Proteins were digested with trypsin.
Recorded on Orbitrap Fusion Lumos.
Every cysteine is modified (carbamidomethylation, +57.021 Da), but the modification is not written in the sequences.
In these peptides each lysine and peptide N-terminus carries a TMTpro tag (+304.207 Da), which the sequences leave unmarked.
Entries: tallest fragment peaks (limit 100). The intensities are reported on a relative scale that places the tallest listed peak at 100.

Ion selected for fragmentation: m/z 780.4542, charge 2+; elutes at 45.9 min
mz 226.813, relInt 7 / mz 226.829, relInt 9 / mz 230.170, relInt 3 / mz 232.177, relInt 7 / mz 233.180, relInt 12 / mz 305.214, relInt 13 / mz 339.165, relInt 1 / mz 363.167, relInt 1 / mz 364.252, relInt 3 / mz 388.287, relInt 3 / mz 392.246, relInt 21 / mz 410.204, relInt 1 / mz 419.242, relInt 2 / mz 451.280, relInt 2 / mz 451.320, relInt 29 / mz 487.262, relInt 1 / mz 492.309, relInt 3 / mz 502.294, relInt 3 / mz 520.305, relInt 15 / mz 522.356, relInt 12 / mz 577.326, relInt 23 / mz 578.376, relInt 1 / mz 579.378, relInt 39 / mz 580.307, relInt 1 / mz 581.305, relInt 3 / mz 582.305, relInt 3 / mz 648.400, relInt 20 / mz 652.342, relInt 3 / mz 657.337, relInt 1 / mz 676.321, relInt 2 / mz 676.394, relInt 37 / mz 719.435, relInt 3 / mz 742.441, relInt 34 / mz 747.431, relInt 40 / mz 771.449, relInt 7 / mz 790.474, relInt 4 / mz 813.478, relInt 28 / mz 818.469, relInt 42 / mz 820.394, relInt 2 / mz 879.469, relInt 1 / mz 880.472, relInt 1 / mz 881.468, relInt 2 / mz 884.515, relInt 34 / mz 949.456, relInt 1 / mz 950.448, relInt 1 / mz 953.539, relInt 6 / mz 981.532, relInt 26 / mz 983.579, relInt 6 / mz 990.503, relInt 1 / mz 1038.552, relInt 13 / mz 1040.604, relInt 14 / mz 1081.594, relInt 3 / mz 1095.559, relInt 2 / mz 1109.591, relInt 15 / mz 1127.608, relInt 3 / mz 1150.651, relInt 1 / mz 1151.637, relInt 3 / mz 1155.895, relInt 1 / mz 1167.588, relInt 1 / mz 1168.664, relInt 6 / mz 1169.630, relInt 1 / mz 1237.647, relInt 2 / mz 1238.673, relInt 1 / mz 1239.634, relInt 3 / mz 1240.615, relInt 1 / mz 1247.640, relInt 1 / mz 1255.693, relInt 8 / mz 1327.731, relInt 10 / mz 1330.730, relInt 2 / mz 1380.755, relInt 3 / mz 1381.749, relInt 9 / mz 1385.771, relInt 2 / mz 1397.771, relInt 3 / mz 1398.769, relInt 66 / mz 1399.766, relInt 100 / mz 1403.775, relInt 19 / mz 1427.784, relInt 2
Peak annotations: y1 +K = 451.32, y2 +A = 522.36, y3 +G = 579.38, y4 +Y = 742.44, y5 +A = 813.48, y6 +A = 884.52, y7 +V = 983.58, y8 +G = 1040.60, y9 +Q = 1168.66, b1 +S = 392.25, b2 +Q = 520.31, b3 +G = 577.33, b4 +V = 676.39, b5 +A = 747.43, b6 +A = 818.47, b7 +Y = 981.53, b8 +G = 1038.55, b9 +A = 1109.59, y9-NH3 = 1151.64, b2-H2O = 502.29, a1 = 364.25, a2 = 492.31, a4 = 648.40, a5 = 719.44, a6 = 790.47, a7 = 953.54, a9 = 1081.59, prec-H2O(2+) = 771.45, AAYG internal = 363.17, cleaved tag = 305.21
Peptide call: SQGVAAYGAK (confidence 99%)
PTMs: only the fixed ones
Matched intensity: 62%
Bonds covered: 9 of 9
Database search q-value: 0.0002
Order not fixed by the main ion series: none